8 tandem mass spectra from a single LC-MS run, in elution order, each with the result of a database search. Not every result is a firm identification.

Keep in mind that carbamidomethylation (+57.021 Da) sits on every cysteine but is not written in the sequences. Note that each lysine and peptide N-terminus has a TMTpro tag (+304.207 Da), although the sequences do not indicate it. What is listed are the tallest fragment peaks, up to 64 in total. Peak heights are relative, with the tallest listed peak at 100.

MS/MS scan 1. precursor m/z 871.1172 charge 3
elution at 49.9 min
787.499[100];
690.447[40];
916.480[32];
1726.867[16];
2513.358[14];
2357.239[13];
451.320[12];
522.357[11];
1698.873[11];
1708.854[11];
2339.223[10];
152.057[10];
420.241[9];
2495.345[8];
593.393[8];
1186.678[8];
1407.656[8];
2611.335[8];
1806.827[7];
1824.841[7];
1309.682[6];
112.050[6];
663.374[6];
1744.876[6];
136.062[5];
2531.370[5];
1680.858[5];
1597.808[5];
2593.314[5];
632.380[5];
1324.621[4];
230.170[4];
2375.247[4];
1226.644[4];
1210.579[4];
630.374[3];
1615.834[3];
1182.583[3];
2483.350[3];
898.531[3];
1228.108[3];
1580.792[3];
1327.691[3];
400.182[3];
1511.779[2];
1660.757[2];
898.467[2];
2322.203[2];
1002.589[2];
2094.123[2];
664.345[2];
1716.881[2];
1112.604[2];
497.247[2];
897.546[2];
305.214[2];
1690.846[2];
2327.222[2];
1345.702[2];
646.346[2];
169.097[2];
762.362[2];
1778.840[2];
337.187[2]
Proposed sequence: N[Deamidated]S[Phospho]RPSSPVNTPSSQPPAAK [good]
Mods: deamidation on N1 and phosphorylation on S2 | Formula: C96[13C]14H182N27[15N]4O39P | Protein's organism: Rattus norvegicus | Neutral mass: 2610.330 Da
Interpreted peaks: 169.097 -> internal-PA | 305.214 -> cleaved tag | 337.187 -> internal-PPAA | 400.182 -> internal-NTPS | 420.241 -> b1 | 451.320 -> y1 | 522.357 -> y2 | 593.393 -> y3 | 664.345 -> b10-H3PO4^2 | 690.447 -> y4 | 787.499 -> y5 | 898.531 -> y6-NH3 | 916.480 -> b6-H3PO4 | 1002.589 -> y7 | 1112.604 -> b8-H3PO4 | 1182.583 -> a8 | 1186.678 -> y9 | 1210.579 -> b8 | 1226.644 -> b9-H3PO4 | 1324.621 -> b9 | 1327.691 -> b10-H3PO4 | 1407.656 -> b10-H2O | 1511.779 -> b12-H3PO4 | 1726.867 -> b14-H3PO4 | 1806.827 -> b14-H2O | 1824.841 -> b14 | 2094.123 -> y18-H3PO4 | 2611.335 -> precursor

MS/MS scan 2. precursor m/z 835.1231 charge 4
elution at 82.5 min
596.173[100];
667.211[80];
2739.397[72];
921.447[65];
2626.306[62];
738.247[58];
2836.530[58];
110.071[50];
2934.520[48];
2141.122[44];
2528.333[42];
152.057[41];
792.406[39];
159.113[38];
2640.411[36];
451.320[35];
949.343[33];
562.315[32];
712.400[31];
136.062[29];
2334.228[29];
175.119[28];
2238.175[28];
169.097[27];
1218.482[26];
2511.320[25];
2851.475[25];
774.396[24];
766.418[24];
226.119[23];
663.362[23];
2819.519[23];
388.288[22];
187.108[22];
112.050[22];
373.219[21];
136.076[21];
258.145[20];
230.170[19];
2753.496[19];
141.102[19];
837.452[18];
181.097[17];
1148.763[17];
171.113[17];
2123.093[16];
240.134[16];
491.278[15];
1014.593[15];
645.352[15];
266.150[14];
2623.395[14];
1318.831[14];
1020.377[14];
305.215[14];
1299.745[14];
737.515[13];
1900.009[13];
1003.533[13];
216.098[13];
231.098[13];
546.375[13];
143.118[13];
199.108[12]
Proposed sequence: DAATEEPGS[Phospho]PVKST[Phospho]PAS[Phospho]PVQS[Phospho]PTR [tentative]; alternatively DAATEEPGS[Phospho]PVKS[Phospho]TPAS[Phospho]PVQS[Phospho]PTR [speculative]; alternatively DAATEEPGS[Phospho]PVKS[Phospho]T[Phospho]PASPVQS[Phospho]PTR [speculative]; alternatively DAATEEPGSPVKS[Phospho]T[Phospho]PAS[Phospho]PVQS[Phospho]PTR [speculative]
Same sequence; the site is what is uncertain.
Protein's organism: Rattus norvegicus | Neutral mass: 3336.463 Da
Interpreted peaks, assuming the first: 175.119 -> y1 | 305.215 -> cleaved tag | 373.219 -> y3 | 491.278 -> b2 | 562.315 -> b3 | 645.352 -> b4-H2O | 663.362 -> b4 | 766.418 -> y7-H3PO4 | 774.396 -> b5-H2O | 792.406 -> b5 | 921.447 -> b6

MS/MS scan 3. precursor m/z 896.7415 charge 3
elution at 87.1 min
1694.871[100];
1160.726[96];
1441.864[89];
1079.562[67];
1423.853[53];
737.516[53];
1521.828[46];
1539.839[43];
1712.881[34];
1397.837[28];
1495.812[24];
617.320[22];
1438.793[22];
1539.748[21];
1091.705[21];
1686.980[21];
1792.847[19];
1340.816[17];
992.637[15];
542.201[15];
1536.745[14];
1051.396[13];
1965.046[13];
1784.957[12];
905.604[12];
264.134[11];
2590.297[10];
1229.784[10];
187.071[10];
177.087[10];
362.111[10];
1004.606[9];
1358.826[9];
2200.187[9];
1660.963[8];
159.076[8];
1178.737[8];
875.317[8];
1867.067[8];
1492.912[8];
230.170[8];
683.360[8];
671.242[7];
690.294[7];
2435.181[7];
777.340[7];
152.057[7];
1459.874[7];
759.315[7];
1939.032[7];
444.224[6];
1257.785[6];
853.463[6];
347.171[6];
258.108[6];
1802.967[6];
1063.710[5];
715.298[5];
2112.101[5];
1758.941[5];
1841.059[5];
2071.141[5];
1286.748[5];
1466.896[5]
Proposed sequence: KPASVS[Phospho]PTT[Phospho]PPS[Phospho]PTEGEAS [fair]; alternatively KPASVSPT[Phospho]T[Phospho]PPS[Phospho]PTEGEAS [speculative]; alternatively KPASVS[Phospho]PT[Phospho]TPPS[Phospho]PTEGEAS [speculative]
Same sequence; the site is what is uncertain.
Protein's organism: Rattus norvegicus | Neutral mass: 2687.203 Da
Interpreted peaks, assuming the first: 159.076 -> y2-H2O | 177.087 -> y2 | 258.108 -> internal-GEA | 362.111 -> internal-PPS[Phospho] | 690.294 -> y7 | 737.516 -> b1 | 759.315 -> y8-H3PO4 | 905.604 -> b3 | 992.637 -> b4 | 1051.396 -> y10 | 1063.710 -> a5 | 1091.705 -> b5 | 1160.726 -> b6-H3PO4 | 1257.785 -> b7-H3PO4 | 1358.826 -> b8-H3PO4 | 1438.793 -> b8-H2O | 1539.839 -> b9-H3PO4

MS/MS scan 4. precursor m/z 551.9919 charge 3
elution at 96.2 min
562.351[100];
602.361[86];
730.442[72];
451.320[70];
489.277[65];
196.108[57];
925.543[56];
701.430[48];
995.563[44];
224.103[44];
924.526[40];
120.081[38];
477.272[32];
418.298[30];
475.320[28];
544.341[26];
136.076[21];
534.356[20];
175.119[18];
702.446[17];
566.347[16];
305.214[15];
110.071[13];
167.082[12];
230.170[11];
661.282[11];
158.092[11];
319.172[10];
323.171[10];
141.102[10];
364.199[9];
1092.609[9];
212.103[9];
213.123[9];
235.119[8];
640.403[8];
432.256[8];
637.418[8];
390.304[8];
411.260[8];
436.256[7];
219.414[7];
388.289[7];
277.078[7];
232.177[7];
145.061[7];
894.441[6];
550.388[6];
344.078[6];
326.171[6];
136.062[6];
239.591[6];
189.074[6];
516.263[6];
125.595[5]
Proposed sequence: LGSPAGS[Dehydrated]PVLGISGR [good]
Mods: dehydration on S7 | Formula: C67[13C]7H125N19[15N]2O21 | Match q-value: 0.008 | Protein's organism: Rattus norvegicus | Neutral mass: 1652.954 Da
Interpreted peaks: 145.061 -> internal-GS | 158.092 -> y1-NH3 | 167.082 -> internal-S[Dehydrated]P | 175.119 -> y1 | 224.103 -> internal-GS[Dehydrated]P | 305.214 -> cleaved tag | 319.172 -> y3 | 323.171 -> internal-GS[Dehydrated]PV | 390.304 -> a1 | 418.298 -> b1 | 432.256 -> y4 | 475.320 -> b2 | 489.277 -> y5 | 534.356 -> a3 | 544.341 -> b3-H2O | 562.351 -> b3 | 602.361 -> y6 | 701.430 -> y7 | 702.446 -> a5 | 730.442 -> b5 | 924.526 -> y10 | 995.563 -> y11 | 1092.609 -> y12

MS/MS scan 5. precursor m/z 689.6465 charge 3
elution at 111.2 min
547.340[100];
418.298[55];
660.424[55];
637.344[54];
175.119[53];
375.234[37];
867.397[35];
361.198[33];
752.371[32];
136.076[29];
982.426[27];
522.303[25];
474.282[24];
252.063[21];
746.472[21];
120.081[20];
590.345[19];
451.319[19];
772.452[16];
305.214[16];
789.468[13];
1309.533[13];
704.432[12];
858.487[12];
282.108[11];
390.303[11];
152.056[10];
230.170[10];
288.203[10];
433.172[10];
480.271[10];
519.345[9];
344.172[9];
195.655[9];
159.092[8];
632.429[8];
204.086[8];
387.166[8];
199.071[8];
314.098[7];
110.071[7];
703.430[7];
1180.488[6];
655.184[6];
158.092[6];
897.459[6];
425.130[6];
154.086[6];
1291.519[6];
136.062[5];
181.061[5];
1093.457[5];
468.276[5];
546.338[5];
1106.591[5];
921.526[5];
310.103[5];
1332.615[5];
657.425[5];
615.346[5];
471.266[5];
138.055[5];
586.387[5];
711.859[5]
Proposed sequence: IELES[Phospho]EDN[Deamidated]DYLWR [good]
Mods: phosphorylation on S5 and deamidation on N8 | Formula: C82[13C]7H133N18[15N]2O34P | Neutral mass: 2065.918 Da
Interpreted peaks: 136.076 -> immonium Y | 158.092 -> y1-NH3 | 159.092 -> immonium W | 175.119 -> y1 | 305.214 -> cleaved tag | 344.172 -> y2-NH3 | 361.198 -> y2 | 390.303 -> a1 | 418.298 -> b1 | 474.282 -> y3 | 519.345 -> a2 | 547.340 -> b2 | 632.429 -> a3 | 637.344 -> y4 | 660.424 -> b3 | 752.371 -> y5 | 789.468 -> b4 | 858.487 -> b5-H3PO4 | 867.397 -> y6 | 982.426 -> y7 | 1093.457 -> y8-H2O | 1180.488 -> y9-H3PO4 | 1309.533 -> y10-H3PO4 | 1332.615 -> b9-H3PO4

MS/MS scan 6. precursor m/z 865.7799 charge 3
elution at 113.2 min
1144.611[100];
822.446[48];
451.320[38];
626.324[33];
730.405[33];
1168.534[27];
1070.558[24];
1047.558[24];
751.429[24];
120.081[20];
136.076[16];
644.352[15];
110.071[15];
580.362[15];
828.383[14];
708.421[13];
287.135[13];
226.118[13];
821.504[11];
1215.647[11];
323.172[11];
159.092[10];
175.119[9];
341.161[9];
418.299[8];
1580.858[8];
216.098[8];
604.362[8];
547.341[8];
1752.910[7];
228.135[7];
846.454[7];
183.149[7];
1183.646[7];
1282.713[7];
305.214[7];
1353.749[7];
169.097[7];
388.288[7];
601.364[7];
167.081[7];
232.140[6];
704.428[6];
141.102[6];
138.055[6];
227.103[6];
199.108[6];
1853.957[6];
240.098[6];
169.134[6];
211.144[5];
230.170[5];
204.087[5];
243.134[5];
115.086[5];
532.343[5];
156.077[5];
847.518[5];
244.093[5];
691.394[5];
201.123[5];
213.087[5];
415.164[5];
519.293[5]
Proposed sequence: LNS[Phospho]EPWGLVAPPQPVPPAEGR [firm]
Mods: phosphorylation on S3 | Formula: C109[13C]7H181N28[15N]2O35P | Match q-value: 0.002 | Protein's organism: Rattus norvegicus | Neutral mass: 2594.318 Da
Interpreted peaks: 141.102 -> internal-AP-CO | 159.092 -> immonium W | 169.097 -> internal-AP | 175.119 -> y1 | 199.108 -> internal-EP-CO | 226.118 -> internal-PQ | 227.103 -> internal-EP | 232.140 -> y2 | 305.214 -> cleaved tag | 323.172 -> internal-PPQ | 341.161 -> internal-PWG | 418.299 -> b1 | 519.293 -> internal-PPQPV | 532.343 -> b2 | 601.364 -> b3-H3PO4 | 626.324 -> y6 | 730.405 -> b4-H3PO4 | 822.446 -> y8 | 828.383 -> b4 | 1047.558 -> y10 | 1070.558 -> b7-H3PO4 | 1144.611 -> y11 | 1168.534 -> b7 | 1183.646 -> b8-H3PO4 | 1215.647 -> y12 | 1282.713 -> b9-H3PO4 | 1353.749 -> b10-H3PO4

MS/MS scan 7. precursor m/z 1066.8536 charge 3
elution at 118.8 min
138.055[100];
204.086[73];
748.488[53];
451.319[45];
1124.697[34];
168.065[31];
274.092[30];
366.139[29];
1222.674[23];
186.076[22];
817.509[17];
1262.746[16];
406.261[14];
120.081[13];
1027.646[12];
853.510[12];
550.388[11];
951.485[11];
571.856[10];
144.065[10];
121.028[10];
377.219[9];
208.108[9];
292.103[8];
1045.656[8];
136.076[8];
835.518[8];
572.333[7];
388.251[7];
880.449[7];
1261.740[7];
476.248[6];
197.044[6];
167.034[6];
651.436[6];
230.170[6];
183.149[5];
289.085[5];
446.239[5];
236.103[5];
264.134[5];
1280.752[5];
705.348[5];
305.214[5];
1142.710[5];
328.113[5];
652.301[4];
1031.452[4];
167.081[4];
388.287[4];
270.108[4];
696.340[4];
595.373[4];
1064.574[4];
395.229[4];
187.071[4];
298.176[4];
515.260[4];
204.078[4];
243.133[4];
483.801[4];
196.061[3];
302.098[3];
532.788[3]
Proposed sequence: TPS[Phospho]PLALEDTAELS[Phospho]S[Phospho]PPLSPTVK [speculative]; alternatively TPS[Phospho]PLALEDT[Phospho]AELSS[Phospho]PPLSPTVK [speculative]; alternatively TPS[Phospho]PLALEDTAELSS[Phospho]PPLS[Phospho]PTVK [speculative]; alternatively TPS[Phospho]PLALEDT[Phospho]AELS[Phospho]SPPLSPTVK [speculative]
Same sequence; the site is what is uncertain.
Protein's organism: Rattus norvegicus | Neutral mass: 3197.539 Da
Interpreted peaks, assuming the first: 298.176 -> internal-PLS | 305.214 -> cleaved tag | 395.229 -> internal-PPLS | 406.261 -> b1 | 451.319 -> y1 | 550.388 -> y2 | 571.856 -> y8^2 | 572.333 -> b3-H3PO4 | 651.436 -> y3 | 652.301 -> b3-H2O | 748.488 -> y4 | 817.509 -> y5-H2O | 835.518 -> y5 | 853.510 -> b6-H3PO4 | 880.449 -> b5 | 951.485 -> b6 | 1027.646 -> y7-H2O | 1045.656 -> y7 | 1064.574 -> b7 | 1124.697 -> y8-H2O | 1142.710 -> y8

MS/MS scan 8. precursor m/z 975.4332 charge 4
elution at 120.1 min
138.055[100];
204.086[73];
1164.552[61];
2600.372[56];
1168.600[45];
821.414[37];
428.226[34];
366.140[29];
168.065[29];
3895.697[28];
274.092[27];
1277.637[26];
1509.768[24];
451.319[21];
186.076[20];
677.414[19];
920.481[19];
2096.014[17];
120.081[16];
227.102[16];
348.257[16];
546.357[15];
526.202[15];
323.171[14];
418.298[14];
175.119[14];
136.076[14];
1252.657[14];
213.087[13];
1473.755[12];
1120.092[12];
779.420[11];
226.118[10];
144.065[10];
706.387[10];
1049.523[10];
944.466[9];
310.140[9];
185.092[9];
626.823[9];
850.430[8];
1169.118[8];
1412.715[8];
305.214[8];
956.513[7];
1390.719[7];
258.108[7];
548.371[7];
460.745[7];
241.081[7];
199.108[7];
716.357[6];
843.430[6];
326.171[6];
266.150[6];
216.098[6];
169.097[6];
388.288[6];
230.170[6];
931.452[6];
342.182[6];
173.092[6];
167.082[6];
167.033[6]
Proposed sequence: LQCDVEDIIT[Phospho]PEPETS[Phospho]PPFPDLSSQLPSS[Phospho]R [tentative]; alternatively LQCDVEDIIT[Phospho]PEPETS[Phospho]PPFPDLSSQLPS[Phospho]SR [speculative]; alternatively LQCDVEDIIT[Phospho]PEPET[Phospho]SPPFPDLSSQLPSS[Phospho]R [speculative]
Same sequence; the site is what is uncertain.
Protein's organism: Rattus norvegicus | Neutral mass: 3897.704 Da
Interpreted peaks, assuming the first: 120.081 -> immonium F | 175.119 -> y1 | 305.214 -> cleaved tag | 326.171 -> internal-PDL | 342.182 -> internal-PPF | 418.298 -> b1 | 428.226 -> y4-H3PO4 | 526.202 -> y4 | 546.357 -> b2 | 706.387 -> b3 | 821.414 -> b4 | 843.430 -> y8-H3PO4 | 920.481 -> b5 | 956.513 -> y9-H3PO4 | 1049.523 -> b6 | 1164.552 -> b7 | 1168.600 -> y11-H3PO4 | 1277.637 -> b8 | 1390.719 -> b9 | 1412.715 -> y13-H3PO4 | 1473.755 -> b10-H3PO4 | 1509.768 -> y14-H3PO4

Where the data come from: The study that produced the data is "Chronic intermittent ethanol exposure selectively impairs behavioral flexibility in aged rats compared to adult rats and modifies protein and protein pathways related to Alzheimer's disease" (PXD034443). Sample source (organism): Rattus norvegicus. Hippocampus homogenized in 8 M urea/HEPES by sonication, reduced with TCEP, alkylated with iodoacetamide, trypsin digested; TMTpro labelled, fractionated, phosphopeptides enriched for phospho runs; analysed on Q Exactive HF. Cleavage enzyme: trypsin. The spectra were recorded on Q Exactive HF.